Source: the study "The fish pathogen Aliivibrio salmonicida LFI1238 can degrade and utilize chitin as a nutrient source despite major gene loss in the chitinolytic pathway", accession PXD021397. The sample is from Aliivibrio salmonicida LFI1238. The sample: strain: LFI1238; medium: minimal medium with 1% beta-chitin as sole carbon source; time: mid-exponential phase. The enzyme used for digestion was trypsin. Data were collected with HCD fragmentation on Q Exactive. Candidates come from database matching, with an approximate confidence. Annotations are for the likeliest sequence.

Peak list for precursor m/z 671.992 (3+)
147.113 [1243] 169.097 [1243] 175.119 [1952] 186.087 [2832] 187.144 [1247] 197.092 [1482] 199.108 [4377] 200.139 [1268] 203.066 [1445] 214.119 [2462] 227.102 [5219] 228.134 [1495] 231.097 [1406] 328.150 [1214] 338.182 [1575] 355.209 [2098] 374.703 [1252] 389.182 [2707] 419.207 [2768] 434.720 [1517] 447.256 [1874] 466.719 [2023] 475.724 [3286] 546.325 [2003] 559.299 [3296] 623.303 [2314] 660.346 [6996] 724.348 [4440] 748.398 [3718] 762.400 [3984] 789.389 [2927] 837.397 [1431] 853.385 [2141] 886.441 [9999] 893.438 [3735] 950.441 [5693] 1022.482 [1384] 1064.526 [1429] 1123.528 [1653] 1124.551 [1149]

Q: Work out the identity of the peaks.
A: 175.119 y1, 419.207 y3, 623.303 y5, 724.348 y6, 853.385 y7, 950.441 y8, 475.724 y8^2, 203.066 b2, 837.397 b7, 1064.526 b9, 355.209 y3-CH4SO, 559.299 y5-CH4SO, 660.346 y6-CH4SO, 789.389 y7-CH4SO, 886.441 y8-CH4SO, 466.719 y8-H2O^2, 328.150 internal-PET

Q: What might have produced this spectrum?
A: SDYKETLNLPETGFPM(ox)R
ID confidence: almost certain